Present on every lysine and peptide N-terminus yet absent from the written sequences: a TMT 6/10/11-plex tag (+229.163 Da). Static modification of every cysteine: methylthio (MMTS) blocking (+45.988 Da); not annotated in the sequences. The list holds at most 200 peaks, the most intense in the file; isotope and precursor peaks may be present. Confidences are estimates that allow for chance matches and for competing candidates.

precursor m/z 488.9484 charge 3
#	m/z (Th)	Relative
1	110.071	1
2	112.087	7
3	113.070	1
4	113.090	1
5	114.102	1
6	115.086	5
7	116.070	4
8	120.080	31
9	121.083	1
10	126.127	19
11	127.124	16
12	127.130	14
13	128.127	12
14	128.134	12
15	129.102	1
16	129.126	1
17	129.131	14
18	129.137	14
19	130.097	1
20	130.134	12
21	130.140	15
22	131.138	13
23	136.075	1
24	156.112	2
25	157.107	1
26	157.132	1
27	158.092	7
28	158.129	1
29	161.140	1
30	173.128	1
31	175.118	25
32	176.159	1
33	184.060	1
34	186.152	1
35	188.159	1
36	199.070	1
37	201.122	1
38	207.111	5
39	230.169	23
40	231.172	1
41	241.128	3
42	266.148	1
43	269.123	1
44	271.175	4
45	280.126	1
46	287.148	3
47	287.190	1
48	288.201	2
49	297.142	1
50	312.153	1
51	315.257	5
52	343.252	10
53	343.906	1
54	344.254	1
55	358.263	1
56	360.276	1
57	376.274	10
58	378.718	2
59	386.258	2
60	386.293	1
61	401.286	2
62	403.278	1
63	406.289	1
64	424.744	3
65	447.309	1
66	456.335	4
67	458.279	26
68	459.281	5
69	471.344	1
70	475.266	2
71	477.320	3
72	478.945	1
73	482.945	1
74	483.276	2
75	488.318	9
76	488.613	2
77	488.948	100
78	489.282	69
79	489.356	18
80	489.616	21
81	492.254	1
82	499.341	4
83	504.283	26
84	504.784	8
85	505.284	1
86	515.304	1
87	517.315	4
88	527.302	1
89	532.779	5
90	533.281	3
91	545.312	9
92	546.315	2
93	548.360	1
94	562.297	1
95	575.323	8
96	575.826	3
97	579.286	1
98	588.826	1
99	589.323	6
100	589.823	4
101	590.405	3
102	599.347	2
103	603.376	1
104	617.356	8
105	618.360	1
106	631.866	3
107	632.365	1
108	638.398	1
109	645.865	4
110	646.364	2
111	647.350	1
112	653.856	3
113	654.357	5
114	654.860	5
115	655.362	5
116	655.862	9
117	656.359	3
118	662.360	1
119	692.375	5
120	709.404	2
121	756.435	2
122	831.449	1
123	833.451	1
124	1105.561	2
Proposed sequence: LDSFRESILR - confident
Modified residues: only the fixed ones
Precursor mass error: -4.5 ppm
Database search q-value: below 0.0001
Precursor neutral mass: 1463.823 Da
Stretches of unproven order: E6-S7
Interpreted peaks: 488.948 -> precursor³⁺ | 489.282 -> precursor³⁺+i | 120.080 -> imm. F | 458.279 -> b2 | 504.283 -> y8²⁺ | 175.118 -> y1 | 230.169 -> intact tag | 489.616 -> precursor³⁺+2i | 126.127 -> reporter ion | 127.124 -> reporter ion | 130.140 -> reporter ion | 129.137 -> reporter ion | 129.131 -> reporter ion | 127.130 -> reporter ion | 131.138 -> reporter ion | 128.127 -> reporter ion | 128.134 -> reporter ion | 130.134 -> reporter ion | 343.252 -> b1 | 545.312 -> b3 | 504.784 -> y8²⁺+i | 617.356 -> y5 | 158.092 -> y1-NH3 | 112.087 -> imm. R-NH3 | 589.323 -> b8²⁺ | 459.281 -> b2+i | 692.375 -> b4 | 532.779 -> b7²⁺ | 315.257 -> a1 | 517.315 -> a3 | 271.175 -> y2-NH3 | 645.865 -> b9²⁺ | 589.823 -> b8²⁺+i | 533.281 -> b7²⁺+i | 424.744 -> b5²⁺ | 288.201 -> y2 | 483.276 -> precursor-NH3³⁺ | 599.347 -> y5-H2O | 756.435 -> y6-NH3 | 1105.561 -> y9-NH3 | 646.364 -> b9²⁺+i | 378.718 -> y6-NH3²⁺ | 401.286 -> y3 | 546.315 -> b3+i | 231.172 -> intact tag+i | 831.449 -> b5-NH3 | 505.284 -> y8²⁺+2i | 618.360 -> y5+i | 173.128 -> int(SI-CO) | 201.122 -> int(SI) | 157.107 -> y1-H2O | 482.945 -> precursor-H2O³⁺ | 344.254 -> b1+i | 527.302 -> b3-H2O | 121.083 -> imm. F+i | 129.126 -> reporter ion | 113.090 -> imm. R-NH3+i

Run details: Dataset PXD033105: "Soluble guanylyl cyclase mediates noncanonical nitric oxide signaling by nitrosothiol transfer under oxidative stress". The study's record names Mus musculus and Rattus norvegicus. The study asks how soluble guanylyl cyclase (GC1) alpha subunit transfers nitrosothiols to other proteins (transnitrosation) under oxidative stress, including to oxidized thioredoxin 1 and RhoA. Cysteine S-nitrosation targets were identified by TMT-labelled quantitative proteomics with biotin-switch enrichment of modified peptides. Digested with trypsin. Source instrument: Q Exactive HF.